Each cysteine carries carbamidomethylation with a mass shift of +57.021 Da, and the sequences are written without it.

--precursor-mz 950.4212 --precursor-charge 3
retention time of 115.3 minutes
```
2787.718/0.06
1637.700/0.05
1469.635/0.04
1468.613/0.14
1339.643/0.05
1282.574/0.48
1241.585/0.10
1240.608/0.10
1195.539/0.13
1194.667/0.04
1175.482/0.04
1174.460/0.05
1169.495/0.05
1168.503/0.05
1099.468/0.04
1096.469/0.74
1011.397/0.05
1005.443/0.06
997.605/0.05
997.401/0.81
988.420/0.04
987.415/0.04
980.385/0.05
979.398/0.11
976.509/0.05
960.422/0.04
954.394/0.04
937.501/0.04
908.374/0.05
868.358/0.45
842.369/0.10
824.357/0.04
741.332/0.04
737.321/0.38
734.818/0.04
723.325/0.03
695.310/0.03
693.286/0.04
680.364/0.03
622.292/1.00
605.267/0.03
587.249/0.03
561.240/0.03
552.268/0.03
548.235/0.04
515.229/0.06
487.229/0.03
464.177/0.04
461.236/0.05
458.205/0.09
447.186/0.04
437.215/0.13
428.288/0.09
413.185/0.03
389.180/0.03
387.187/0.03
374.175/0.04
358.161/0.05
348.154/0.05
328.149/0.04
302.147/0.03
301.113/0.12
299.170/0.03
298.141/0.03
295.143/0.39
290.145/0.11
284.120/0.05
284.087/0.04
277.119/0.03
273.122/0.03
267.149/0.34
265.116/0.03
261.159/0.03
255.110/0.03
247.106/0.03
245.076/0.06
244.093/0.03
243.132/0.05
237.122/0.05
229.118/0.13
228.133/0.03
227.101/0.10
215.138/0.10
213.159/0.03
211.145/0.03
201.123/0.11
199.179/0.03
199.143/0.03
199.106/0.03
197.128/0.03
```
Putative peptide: FFYGPETYYGNEVSVVEMDGQFDR 99%
PTMs: none | Chemical formula: C130H177N29O42S | Precursor error: +3.2 ppm | Intensity explained: 75% | Bond coverage: 17 of 23 | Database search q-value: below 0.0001 | Observed mass: 2848.242 Da | Residues the ladder does not order: P5-E6, G10-E12, G20-Q21, D23-R24
Peak identities:
622.292 → y5
997.401 → y8
1096.469 → y9
1282.574 → y11
868.358 → y7
295.143 → b2
737.321 → y6
267.149 → a2
1468.613 → b12
1195.539 → y10
437.215 → y3
229.118 → int. EV
301.113 → int. GNE
979.398 → y8-H2O
290.145 → y2
201.123 → int. EV-CO
227.101 → int. PE
842.369 → b7
458.205 → b3
1005.443 → b8
515.229 → b4
980.385 → y8-NH3
237.122 → int. TY-CO
1637.700 → b14-NH3
1168.503 → b9
328.149 → int. PET
824.357 → b7-H2O
988.420 → b8-H2O isotope
987.415 → b8-H2O
464.177 → int. YGNE
741.332 → b6
447.186 → int. YGPE
723.325 → b6-H2O
244.093 → int. NE
605.267 → y5-NH3
273.122 → y2-NH3
199.143 → int. VV
265.116 → int. TY
199.106 → int. PE-CO
247.106 → int. TY-H2O
Probably co-isolated: LTYTLDEIEGPFEVTSDGTVKFEEK [z=3] - b2 215.138, y4 552.268, y5 680.364, y8 937.501, y11 1240.608

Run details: Species of origin: Glycine max. Conditions of this sample: material: leaf; setting: growth chamber, vermiculite; time: 28 days after planting. Protease: trypsin. Mass spectrometer: Q Exactive HF.